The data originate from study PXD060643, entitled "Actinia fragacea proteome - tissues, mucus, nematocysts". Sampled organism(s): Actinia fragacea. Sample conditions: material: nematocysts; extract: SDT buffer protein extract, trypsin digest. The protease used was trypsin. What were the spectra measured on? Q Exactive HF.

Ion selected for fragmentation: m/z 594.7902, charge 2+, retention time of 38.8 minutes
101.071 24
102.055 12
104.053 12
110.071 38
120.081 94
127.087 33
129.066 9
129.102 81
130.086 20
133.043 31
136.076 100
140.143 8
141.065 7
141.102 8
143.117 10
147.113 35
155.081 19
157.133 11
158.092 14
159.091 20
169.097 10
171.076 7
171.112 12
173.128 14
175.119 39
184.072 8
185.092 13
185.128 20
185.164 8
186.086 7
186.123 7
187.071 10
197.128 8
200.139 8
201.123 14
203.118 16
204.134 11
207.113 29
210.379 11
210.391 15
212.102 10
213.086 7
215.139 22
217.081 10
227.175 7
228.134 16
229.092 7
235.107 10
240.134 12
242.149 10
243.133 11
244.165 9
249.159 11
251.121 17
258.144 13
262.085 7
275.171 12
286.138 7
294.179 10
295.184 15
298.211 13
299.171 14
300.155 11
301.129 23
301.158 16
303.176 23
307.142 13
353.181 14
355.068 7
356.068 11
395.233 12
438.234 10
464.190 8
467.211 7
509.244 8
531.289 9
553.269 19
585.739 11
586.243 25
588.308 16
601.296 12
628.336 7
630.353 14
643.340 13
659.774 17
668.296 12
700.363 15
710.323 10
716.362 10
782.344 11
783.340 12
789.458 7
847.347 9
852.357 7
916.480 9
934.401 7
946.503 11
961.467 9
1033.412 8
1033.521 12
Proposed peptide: NNM(ox)IVYYAGK, probability 0.99
Modified residues: oxidation on M3; Molecular formula: C53H81N13O16S; Monoisotopic mass: 1187.5645 Da; Intensity explained: 21%; Protein match: Uncharacterized protein LOC116287358 isoform X1 (LOC116287358, A0A6P8H366); Location: 720-729; Precursor neutral mass: 1187.566 Da; Residues the ladder does not order: M3-I4
Identified fragments:
104.053  immonium M
129.102  y1-H2O
130.086  y1-NH3
136.076  immonium Y
147.113  y1
186.123  y2-H2O
204.134  y2
229.092  b2
258.144  y3-NH3
275.171  y3
438.234  y4
601.296  y5
700.363  y6